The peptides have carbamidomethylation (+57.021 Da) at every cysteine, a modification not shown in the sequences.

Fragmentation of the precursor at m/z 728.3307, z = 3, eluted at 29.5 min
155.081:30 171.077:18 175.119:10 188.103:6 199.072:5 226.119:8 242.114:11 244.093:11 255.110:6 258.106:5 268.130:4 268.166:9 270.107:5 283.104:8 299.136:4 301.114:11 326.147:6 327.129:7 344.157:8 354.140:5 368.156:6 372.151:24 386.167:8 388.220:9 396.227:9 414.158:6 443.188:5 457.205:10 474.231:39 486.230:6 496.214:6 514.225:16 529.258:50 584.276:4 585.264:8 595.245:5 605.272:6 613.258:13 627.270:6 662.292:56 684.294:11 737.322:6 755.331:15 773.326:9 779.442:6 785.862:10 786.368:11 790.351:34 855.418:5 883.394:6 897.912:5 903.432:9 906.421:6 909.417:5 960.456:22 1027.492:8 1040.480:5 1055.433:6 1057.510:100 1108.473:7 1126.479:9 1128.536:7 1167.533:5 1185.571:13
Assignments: 155.08 = internal PG; 171.08 = internal P[Oxidation]G; 175.12 = y(1); 226.12 = internal GAP; 242.11 = internal GAP[Oxidation]; 244.09 = b(3); 258.11 = internal P[Oxidation]GS; 268.17 = internal PGL; 283.10 = b(4)-H2O; 299.14 = internal GAP[Oxidation]G; 301.11 = b(4); 344.16 = y(3)-NH3; 354.14 = b(5)-H2O; 372.15 = b(5); 386.17 = internal P[Oxidation]GSQ; 396.23 = internal PGLQ; 443.19 = internal P[Oxidation]GSQG; 457.21 = y(4)-NH3; 474.23 = y(4); 514.23 = internal P[Oxidation]GSQGA; 529.26 = y(10)^2+; 584.28 = y(12)-H2O^2+; 585.26 = a(8); 595.25 = b(8)-H2O; 605.27 = y(5); 613.26 = b(8); 662.29 = y(6); 773.33 = y(7)-NH3; 785.86 = y(16)^2+; 786.37 = y(16)^2+ isotope; 790.35 = y(7); 897.91 = y(19)-NH3^2+; 903.43 = y(8); 906.42 = y(19)^2+; 960.46 = y(9); 1040.48 = y(10)-NH3; 1055.43 = b(13); 1057.51 = y(10); 1108.47 = b(14)-H2O; 1126.48 = b(14); 1185.57 = y(12)
Proposed peptide: GDAGAP[Oxidation]GAP[Oxidation]GSQGAPGLQGMP[Oxidation]GER
Assignment confidence: 0.70

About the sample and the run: The sample was sourced from Homo sapiens. Conditions of this sample: material: dermis (de-epithelialized skin); extract: 4 M guanidine hydrochloride (integral ECM fraction). Cleaved with trypsin. Spectra were acquired on Q Exactive.